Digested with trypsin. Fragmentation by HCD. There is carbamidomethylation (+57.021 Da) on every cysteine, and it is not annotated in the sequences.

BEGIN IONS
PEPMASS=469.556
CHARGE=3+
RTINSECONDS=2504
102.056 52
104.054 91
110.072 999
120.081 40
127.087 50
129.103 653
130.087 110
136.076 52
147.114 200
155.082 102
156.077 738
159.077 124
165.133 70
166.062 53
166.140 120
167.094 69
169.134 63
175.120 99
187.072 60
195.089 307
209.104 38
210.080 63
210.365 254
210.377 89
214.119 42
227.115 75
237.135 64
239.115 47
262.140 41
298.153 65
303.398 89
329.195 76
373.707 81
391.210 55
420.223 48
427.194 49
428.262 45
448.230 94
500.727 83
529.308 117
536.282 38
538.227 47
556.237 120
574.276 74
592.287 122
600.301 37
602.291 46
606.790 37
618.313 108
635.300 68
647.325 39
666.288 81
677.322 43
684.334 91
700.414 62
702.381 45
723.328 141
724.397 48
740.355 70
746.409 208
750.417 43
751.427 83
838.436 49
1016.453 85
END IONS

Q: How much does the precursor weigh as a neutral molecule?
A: 1405.646 Da = 3 × (m/z − 1.00728).

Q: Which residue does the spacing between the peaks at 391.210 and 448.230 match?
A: For a gap of 57.020, the match is glycine (G), with residue mass 57.021.

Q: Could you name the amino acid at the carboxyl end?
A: The residue is histidine (H).

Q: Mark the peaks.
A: immonium E at 102.056; immonium M at 104.054; immonium H at 110.072; internal GP-CO at 127.087; internal GP at 155.082; y1 at 156.077; a2 at 167.094; b2 at 195.089; y2-H2O at 209.104; y2 at 227.115; y3 at 298.153; b4 at 391.210; y4 at 427.194; b5 at 448.230; y5-H2O at 538.227; y5 at 556.237; b7-H2O at 574.276; b7 at 592.287; y12²⁺ at 606.790; y13²⁺ at 635.300; y6 at 684.334; b8 at 723.328; y10 at 1016.453

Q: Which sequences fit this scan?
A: HGPVGSGMKEEAAH
Confidence in the match: 0.99

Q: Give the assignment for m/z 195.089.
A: That's b2 at m/z 195.089, in other words the first 2 residues (HG), charge 1+.